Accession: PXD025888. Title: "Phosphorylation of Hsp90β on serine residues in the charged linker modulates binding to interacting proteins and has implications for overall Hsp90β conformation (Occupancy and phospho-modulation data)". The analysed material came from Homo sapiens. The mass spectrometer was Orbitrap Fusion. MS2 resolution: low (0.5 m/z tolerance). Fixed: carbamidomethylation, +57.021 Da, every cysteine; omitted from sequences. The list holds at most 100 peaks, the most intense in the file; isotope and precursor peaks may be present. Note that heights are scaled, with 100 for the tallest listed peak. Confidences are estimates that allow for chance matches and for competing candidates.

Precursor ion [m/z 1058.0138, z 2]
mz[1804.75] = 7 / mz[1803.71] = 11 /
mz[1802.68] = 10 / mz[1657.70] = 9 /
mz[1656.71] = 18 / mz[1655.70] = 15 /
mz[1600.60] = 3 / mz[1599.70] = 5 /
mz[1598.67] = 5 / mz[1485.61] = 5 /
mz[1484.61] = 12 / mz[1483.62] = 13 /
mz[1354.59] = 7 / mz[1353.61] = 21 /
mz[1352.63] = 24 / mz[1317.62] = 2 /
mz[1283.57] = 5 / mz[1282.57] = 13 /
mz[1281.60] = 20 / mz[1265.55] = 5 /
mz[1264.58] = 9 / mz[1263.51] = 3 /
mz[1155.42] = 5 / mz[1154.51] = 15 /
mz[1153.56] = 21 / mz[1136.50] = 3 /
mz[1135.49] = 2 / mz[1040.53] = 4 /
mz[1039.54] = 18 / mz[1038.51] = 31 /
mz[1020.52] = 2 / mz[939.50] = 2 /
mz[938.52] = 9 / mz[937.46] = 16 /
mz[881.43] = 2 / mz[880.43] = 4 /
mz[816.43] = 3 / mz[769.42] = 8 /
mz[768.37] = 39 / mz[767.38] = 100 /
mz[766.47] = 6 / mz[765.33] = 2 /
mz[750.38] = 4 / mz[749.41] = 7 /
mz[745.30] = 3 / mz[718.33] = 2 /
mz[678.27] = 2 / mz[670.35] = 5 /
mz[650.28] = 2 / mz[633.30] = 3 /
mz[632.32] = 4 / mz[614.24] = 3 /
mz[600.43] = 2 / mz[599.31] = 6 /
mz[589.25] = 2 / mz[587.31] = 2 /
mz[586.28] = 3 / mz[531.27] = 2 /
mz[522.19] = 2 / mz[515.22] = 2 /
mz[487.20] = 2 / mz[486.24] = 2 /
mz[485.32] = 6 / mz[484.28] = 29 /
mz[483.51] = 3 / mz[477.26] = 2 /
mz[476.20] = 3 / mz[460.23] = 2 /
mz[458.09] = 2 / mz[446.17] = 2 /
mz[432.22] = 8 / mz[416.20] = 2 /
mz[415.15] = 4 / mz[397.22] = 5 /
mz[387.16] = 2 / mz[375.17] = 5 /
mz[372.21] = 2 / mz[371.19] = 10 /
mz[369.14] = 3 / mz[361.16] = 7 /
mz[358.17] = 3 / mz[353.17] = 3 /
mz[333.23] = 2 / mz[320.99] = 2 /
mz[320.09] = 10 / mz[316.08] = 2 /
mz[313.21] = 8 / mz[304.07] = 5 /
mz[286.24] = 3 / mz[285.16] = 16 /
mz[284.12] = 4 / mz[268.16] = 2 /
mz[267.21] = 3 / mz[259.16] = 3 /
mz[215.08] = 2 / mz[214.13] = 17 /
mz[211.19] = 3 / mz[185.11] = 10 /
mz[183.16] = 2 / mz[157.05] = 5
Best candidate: GVGVFGDMAQDTGIPADIWR[+10.0083] [99%]
Modifications: a heavy SILAC label on R20
Chemical formula: C87[13C]6H141N21[15N]4O29S
Calculated mass: 2114.0130 Da
Bond coverage: 18 of 19
Source protein: Methionine--tRNA ligase, cytoplasmic (MARS1, P56192)
Residues: 599-618
Protein's organism: Homo sapiens
Precursor neutral mass: 2114.013 Da
Order not fixed by the main ion series: G1-V2
Peak assignments: [(157.05, "b2"), (185.11, "y1"), (214.13, "b3"), (285.16, "a4"), (313.21, "b4"), (353.17, "y2-H2O"), (371.19, "y2"), (372.21, "y2 M+1"), (432.22, "a5"), (460.23, "b5"), (484.28, "y3"), (485.32, "y3 M+1"), (599.31, "y4"), (600.43, "y4 M+1"), (614.24, "b7-H2O"), (632.32, "b7"), (670.35, "y5"), (745.30, "b8-H2O"), (749.41, "y6-H2O"), (767.38, "y6"), (768.37, "y6 M+1"), (880.43, "y7"), (881.43, "y7 M+1"), (937.46, "y8"), (938.52, "y8 M+1"), (1038.51, "y9"), (1039.54, "y9 M+1"), (1135.49, "y10-H2O"), (1136.50, "y10-NH3"), (1153.56, "y10"), (1154.51, "y10 M+1"), (1263.51, "y11-H2O"), (1264.58, "y11-NH3"), (1265.55, "y11-NH3 M+1"), (1281.60, "y11"), (1282.57, "y11 M+1"), (1352.63, "y12"), (1353.61, "y12 M+1"), (1483.62, "y13"), (1484.61, "y13 M+1"), (1598.67, "y14"), (1599.70, "y14 M+1"), (1655.70, "y15"), (1656.71, "y15 M+1"), (1802.68, "y16"), (1803.71, "y16 M+1")]